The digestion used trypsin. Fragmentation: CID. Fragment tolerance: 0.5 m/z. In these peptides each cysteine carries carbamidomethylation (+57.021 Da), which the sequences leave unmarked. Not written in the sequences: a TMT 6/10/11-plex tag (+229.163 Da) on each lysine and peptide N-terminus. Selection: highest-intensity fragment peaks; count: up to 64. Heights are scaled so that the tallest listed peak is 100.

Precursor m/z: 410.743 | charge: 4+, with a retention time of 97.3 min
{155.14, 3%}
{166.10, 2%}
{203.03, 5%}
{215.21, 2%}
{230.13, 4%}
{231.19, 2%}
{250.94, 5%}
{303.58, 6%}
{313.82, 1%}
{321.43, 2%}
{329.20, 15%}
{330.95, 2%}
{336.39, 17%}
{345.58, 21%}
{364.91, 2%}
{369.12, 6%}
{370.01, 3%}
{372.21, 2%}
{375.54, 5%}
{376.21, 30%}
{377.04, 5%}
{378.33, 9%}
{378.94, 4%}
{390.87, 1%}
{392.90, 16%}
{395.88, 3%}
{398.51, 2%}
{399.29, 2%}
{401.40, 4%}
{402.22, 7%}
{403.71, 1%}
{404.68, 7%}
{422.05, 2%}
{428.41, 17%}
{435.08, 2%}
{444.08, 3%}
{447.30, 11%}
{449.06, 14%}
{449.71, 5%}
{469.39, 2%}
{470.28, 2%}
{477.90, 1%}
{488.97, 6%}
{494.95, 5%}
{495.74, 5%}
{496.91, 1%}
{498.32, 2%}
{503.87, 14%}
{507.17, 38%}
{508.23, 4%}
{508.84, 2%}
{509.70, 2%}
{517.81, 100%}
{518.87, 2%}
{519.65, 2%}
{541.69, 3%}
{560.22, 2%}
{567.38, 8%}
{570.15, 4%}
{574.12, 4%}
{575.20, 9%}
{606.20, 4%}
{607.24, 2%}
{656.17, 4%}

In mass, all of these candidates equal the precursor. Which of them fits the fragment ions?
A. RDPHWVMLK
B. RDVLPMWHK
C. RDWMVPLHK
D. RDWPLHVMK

Choose D, RDWPLHVMK. Series b and y, matched ions: 5 for A, 4 for B, 6 for C and 15 for D.

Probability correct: 0.95
Peaks accounted for:
- 376.21: y1 +K
- 507.17: y2 +M
- 372.21: y4^2 +HV
- 392.90: b4^2
- 449.06: b5^2 +L
- 517.81: b6^2 +H
- 345.58: b6^3
- 567.38: b7^2 +V
- 377.04: y1 M+1
- 508.23: y2 M+1